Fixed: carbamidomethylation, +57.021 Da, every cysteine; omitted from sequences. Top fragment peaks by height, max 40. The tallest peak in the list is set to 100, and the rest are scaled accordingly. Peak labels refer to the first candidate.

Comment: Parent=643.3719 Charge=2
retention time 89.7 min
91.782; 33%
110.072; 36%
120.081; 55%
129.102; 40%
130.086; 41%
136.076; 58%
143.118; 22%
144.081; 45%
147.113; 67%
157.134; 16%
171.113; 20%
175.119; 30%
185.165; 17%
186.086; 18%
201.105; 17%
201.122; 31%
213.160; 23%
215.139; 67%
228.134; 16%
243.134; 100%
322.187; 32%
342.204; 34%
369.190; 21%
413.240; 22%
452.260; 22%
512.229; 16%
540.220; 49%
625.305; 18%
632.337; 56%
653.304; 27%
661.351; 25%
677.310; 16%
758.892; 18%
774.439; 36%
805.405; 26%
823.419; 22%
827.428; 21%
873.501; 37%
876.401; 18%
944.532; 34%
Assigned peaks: 147.113: y1 +K; 661.351: y6; 774.439: y7 +L; 873.501: y8 +V; 944.532: y9 +A; 243.134: b2 +LE; 342.204: b3 +V; 413.240: b4 +A; 129.102: y1-H2O; 130.086: y1-NH3; 201.122: y2-NH3; 215.139: a2
Peptide matches: {"LEVAVLQDSIAK": "99%"}
Chemical formula: C57H100N14O19; Precursor mass error: +0.3 ppm; Bonds covered: 6 of 11; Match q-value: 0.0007; Measured neutral mass: 1284.729 Da; Stretches of unproven order: L1-E2, Q7-A11

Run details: The sample is from Mus musculus. Frozen retinas ground in liquid nitrogen, lysed in SDC buffer, reduced with TCEP, alkylated with chloroacetamide, digested with Lys-C and trypsin, desalted on C18; label-free DDA LC-MS/MS on Q Exactive, MaxQuant/MaxLFQ quantification. Experimental condition: material: retina; genotype: Pde6b rd10 homozygous; health: retinitis pigmentosa model; time: postnatal day 38; setting: dark rearing to postnatal day 28, then cyclic light rearing for 9 days; sex: male. The digesting enzyme was trypsin. For these measurements the instrument was Q Exactive and fragmentation was done by HCD.